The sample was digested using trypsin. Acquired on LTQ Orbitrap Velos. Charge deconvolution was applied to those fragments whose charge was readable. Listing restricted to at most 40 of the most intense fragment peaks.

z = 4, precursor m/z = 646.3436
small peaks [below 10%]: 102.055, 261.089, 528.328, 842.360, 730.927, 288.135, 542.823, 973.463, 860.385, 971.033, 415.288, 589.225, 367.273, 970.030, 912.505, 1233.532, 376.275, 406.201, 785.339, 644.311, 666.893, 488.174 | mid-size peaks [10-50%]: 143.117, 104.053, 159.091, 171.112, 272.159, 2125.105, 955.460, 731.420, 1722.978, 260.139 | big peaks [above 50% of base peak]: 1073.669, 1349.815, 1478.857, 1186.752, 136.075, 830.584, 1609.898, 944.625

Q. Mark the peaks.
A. 376.275 y_1 +K(tmt), 367.273 y_2(2+) +K(tmt), 830.584 y_3 +P, 944.625 y_4 +N, 1073.669 y_5 +E, 1186.752 y_6 +L, 1349.815 y_7 +Y, 1478.857 y_8 +E, 1609.898 y_9 +M, 1722.978 y_10 +L, 970.030 y_12(2+) +DT, 2125.105 y_14 +GE, 171.112 b_2 +GI, 272.159 b_3 +T, 860.385 b_8, 973.463 b_9 +L, 1233.532 b_11 +ME, 528.328 y_5-H2O(2+), 666.893 y_7-NH3(2+), 730.927 y_8-H2O(2+), 731.420 y_8-NH3(2+), 842.360 b_8-H2O, 143.117 a_2, 260.139 internal-TW-CO, 261.089 internal-ME, 288.135 internal-TW, 488.174 internal-WGED, 102.055 immonium E, 104.053 immonium M, 136.075 immonium Y, 159.091 immonium W

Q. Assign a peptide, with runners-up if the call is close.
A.
1. GITWGEDTLMEYLENPK(tmt)K(tmt) [99%]